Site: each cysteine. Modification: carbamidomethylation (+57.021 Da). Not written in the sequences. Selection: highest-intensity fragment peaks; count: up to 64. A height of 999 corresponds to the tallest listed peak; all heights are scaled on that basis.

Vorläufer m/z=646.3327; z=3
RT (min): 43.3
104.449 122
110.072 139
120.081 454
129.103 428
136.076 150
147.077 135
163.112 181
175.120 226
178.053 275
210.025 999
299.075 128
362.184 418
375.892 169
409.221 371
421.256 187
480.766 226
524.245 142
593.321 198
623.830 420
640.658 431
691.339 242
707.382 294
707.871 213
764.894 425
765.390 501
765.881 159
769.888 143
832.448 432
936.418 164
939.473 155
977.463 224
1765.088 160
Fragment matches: b13²⁺ M+1 at 765.390, F immonium at 120.081, parent-NH3³⁺ at 640.658, b13²⁺ at 764.894, y11²⁺ at 623.830, y3 at 409.221, b12²⁺ at 707.382, b5 at 691.339, y1 at 175.120, b7²⁺ at 480.766, y9 at 977.463, b10²⁺ at 593.321, Y immonium at 136.076, y13²⁺ at 769.888, y4 at 524.245
Candidate: RLEYELRPGALDDFSR
Confidence: 90%
Modified residues: none
Bond coverage: 7 of 15
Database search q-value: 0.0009
Observed mass: 1935.976 Da

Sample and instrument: Digestion enzyme: trypsin. Fragmentation was carried out by HCD, with Q Exactive as the instrument.